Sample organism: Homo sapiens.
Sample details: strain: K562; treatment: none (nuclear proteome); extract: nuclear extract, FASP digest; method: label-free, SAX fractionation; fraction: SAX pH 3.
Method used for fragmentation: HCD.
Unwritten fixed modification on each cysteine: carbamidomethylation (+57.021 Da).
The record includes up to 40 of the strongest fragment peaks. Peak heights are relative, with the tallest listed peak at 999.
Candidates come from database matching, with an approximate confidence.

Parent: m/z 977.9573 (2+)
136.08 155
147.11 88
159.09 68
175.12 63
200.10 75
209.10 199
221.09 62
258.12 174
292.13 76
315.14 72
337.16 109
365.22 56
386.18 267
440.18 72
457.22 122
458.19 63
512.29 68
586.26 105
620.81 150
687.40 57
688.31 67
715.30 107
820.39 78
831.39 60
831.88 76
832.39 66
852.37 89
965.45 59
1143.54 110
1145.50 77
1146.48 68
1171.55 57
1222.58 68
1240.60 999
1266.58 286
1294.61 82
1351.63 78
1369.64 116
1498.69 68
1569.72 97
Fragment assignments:
1240.60	y11
386.18	b3
258.12	b2
620.81	y11²⁺
457.22	b4
1369.64	y12
1143.54	y10
715.30	b6
586.26	b5
1569.72	y14
147.11	y1
1351.63	y12-H2O
200.10	int. QA
315.14	int. WQ
159.09	imm. W
1222.58	y11-H2O
1498.69	y13
458.19	int. QAEE
687.40	y6
Peptide call: AWQAEEPPEDDANIIEK (secure, 99%)
Chemical formula: C85H127N21O32; Precursor error: +2.3 ppm; Share of listed intensity explained: 60%; Protein: Chromodomain-helicase-DNA-binding protein 6 (CHD6, Q8TD26); Species: Homo sapiens; Stretches of unproven order: A1-W2, P8-D11, A12-E16